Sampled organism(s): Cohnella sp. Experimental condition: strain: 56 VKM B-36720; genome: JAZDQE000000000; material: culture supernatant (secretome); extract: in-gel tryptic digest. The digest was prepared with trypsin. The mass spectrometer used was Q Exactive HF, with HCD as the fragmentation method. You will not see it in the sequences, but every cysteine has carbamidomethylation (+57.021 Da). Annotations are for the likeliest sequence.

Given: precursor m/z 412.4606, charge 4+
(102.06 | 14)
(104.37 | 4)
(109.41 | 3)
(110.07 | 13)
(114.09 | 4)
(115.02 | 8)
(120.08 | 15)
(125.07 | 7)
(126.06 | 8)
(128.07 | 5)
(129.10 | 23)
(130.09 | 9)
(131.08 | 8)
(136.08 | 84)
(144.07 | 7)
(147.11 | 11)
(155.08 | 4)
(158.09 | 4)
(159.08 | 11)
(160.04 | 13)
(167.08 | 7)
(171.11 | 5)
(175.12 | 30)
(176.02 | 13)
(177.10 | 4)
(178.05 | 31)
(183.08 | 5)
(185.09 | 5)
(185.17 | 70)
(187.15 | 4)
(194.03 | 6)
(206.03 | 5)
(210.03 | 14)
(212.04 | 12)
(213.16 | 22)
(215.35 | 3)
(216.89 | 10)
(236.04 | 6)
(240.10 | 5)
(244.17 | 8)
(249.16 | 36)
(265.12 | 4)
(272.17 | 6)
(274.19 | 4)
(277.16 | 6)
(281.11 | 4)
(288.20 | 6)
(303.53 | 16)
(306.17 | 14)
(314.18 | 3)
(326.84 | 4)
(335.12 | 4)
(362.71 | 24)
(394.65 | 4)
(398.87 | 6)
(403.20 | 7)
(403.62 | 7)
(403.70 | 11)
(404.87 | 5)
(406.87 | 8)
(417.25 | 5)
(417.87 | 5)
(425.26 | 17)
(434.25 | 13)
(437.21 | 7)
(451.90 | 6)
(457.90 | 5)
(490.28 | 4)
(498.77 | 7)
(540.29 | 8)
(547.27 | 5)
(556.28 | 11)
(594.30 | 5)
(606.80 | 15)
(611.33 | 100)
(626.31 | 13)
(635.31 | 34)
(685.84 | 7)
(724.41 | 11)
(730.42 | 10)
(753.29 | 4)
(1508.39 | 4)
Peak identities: 102.06 [E immonium], 110.07 [H immonium], 136.08 [Y immonium], 158.09 [y1-17], 175.12 [y1], 249.16 [a2], 277.16 [b2], 404.87 [y10^3], 417.25 [y3], 434.25 [y7^2], 498.77 [y8^2], 547.27 [y9-18^2], 556.28 [y9^2], 606.80 [y10^2], 626.31 [y11-18^2], 635.31 [y11^2], 685.84 [y12^2], 730.42 [y6]
Putative peptide: YLTGTDEHGQKIER 0.99
Modified residues: none
Monoisotopic mass: 1645.8060 Da
Bonds covered: 9 of 13
Order not fixed by the main ion series: Y1-L2, G9-K11, I12-E13